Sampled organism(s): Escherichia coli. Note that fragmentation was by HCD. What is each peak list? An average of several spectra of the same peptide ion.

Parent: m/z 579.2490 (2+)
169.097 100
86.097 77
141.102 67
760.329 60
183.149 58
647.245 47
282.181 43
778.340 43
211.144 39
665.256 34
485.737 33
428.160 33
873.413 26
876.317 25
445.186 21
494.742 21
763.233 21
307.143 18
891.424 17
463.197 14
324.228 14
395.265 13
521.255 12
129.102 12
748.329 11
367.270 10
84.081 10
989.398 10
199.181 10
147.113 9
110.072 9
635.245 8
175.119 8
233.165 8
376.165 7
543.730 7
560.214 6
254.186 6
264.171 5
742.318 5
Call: APILSDSS(ph)C(cam)K
How sure: 80%
Alternatives: APILSDS(ph)SC(cam)K - 15%
Peak annotations (best match): 147.113 y1, 307.143 y2, 763.233 y6, 876.317 y7, 989.398 y8, 543.730 y9^2+, 169.097 b2, 282.181 b3, 395.265 b4, 129.102 y1-H2O, 376.165 y3-H3PO4, 463.197 y4-H3PO4, 665.256 y6-H3PO4, 778.340 y7-H3PO4, 891.424 y8-H3PO4, 494.742 y9-H3PO4^2+, 264.171 b3-H2O, 141.102 a2, 254.186 a3, 367.270 a4, 183.149 int. PI-CO, 211.144 int. PI, 324.228 int. PIL, 84.081 Imm-K-NH3, 86.097 Imm-L/I